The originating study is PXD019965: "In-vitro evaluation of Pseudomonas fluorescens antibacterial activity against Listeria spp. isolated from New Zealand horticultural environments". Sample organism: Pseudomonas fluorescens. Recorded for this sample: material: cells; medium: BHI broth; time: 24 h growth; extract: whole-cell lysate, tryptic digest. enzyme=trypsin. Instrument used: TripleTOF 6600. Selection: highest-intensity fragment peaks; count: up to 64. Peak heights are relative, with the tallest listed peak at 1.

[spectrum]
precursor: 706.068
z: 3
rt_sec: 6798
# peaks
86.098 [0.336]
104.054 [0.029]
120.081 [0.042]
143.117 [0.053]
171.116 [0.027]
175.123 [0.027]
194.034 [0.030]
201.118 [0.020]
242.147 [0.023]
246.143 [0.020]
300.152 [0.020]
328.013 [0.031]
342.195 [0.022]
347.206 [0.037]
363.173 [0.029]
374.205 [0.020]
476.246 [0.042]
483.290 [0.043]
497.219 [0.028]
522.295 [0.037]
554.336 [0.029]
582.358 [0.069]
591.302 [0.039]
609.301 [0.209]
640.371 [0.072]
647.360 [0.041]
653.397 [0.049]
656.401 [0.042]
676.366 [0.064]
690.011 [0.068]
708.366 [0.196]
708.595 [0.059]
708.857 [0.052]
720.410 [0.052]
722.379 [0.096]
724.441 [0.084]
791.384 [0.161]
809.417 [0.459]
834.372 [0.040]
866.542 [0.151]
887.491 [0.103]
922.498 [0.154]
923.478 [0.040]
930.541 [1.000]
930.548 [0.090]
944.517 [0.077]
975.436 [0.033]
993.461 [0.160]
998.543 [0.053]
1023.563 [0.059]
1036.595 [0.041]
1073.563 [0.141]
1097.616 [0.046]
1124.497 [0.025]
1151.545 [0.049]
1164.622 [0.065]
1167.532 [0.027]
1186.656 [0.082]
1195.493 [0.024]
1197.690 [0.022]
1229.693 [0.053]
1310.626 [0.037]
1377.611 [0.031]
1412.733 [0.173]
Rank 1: AVIQAVAAYGELPLM(ox)LLATR
Estimated confidence: 99%
Mods: oxidation on M15
Share of listed intensity explained: 43%
Cleavages seen: 11 of 19
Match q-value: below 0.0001
Neutral mass: 2115.182 Da
Order not fixed by the main ion series: A1-V2, I3-A5, P13-L14, M15-L17, A18-R20
Fragment assignments:
Imm-L/I: 86.098
Imm-M: 104.054
a2: 143.117
b2: 171.116
y3: 347.206
b5: 483.290
b6: 582.358
b7: 653.397
y6: 720.410
b8: 724.441
y8-CH4SO: 866.542
b9: 887.491
y8: 930.541
b10: 944.517
b11: 1073.563
b12: 1186.656
y11: 1229.693